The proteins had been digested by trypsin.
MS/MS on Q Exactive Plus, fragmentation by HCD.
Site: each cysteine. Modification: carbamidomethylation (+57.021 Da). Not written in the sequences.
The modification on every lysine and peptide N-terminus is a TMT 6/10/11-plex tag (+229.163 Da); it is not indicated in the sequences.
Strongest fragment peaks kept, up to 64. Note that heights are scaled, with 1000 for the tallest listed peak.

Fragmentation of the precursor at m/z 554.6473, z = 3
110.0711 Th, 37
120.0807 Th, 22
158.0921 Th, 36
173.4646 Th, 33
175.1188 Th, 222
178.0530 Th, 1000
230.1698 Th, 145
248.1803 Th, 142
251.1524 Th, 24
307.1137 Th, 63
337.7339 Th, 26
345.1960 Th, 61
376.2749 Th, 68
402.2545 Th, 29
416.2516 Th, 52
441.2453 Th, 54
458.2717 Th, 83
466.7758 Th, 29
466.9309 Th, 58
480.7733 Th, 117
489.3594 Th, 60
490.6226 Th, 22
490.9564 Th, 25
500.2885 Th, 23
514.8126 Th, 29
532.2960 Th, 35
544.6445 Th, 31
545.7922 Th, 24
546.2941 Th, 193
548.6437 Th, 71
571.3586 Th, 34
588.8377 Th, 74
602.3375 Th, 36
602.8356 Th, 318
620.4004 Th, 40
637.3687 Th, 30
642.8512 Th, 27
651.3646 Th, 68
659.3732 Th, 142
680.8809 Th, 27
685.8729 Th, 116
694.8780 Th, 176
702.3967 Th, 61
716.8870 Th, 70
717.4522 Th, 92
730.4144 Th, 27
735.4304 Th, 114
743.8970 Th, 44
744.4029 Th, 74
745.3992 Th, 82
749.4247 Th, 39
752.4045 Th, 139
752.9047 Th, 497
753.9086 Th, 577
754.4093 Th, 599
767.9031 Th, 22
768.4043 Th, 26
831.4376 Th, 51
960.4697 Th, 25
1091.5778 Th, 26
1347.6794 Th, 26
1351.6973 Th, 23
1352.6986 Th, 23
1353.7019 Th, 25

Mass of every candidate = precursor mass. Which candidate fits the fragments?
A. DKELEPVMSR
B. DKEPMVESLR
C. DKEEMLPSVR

Final answer: C, DKEEMLPSVR. b and y ions matched: 7 for A, 7 for B and 14 for C.

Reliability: 0.99
Marked peaks:
- b6^2, 602.8356
- y1, 175.1188
- b5^2, 546.2941
- b8^2, 694.8780
- whole tag, 230.1698
- y9^2, 659.3732
- b4^2, 480.7733
- b8-H2O^2, 685.8729
- y4, 458.2717
- p-H2O^3, 548.6437
- b7^2, 651.3646
- b1, 345.1960
- y6, 702.3967
- y4-NH3, 441.2453
- b3^2, 416.2516
- y7, 831.4376
- y1-NH3, 158.0921
- y5, 571.3586
- b7-NH3^2, 642.8512
- b5, 1091.5778